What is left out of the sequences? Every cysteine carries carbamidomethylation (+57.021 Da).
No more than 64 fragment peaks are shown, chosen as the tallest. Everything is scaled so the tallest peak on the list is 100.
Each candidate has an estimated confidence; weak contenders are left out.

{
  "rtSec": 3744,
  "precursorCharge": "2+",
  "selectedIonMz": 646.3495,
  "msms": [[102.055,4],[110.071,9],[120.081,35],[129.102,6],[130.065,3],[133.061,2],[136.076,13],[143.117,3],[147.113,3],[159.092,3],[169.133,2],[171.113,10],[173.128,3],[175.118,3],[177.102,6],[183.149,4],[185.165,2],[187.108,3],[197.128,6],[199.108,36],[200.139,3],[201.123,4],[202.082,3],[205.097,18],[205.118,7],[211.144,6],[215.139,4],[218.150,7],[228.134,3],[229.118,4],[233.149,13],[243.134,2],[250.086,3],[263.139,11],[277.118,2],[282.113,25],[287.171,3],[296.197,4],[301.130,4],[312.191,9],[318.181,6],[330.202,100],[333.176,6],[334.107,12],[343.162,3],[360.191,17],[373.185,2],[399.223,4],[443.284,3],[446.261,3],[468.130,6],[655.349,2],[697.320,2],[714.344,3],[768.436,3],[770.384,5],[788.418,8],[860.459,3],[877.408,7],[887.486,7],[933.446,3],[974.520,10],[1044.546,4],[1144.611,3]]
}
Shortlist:
1. FGLSVDNLIDAK	99%
PTMs: none
Monoisotopic mass: 1290.6820 Da
Precursor mass error: +1.9 ppm
Matched intensity: 25%
Backbone bonds with an ion: 9 of 11
Order taken from the database: D6-L8
Interpreted peaks: Imm-F (120.081); b2+ (205.097); y9+ (974.520); y7+ (788.418); y2+ (218.150); y8+ (887.486); a2+ (177.102); y1-H2O+ (129.102); y3+ (333.176); b3+ (318.181); y2-NH3+ (201.123); DNL internal (343.162); y1+ (147.113); y4+ (446.261); y2-H2O+ (200.139); y11+ (1144.611)

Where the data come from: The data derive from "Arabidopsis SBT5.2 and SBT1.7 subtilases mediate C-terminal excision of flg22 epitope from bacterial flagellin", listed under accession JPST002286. Experimental condition: organism: Arabidopsis thaliana; strain: Columbia; material: leaf apoplastic fluid; genotype: wild type; extract: Lys-C/trypsin digest. Peptides were produced with trypsin as the protease. Setup: Q Exactive, HCD.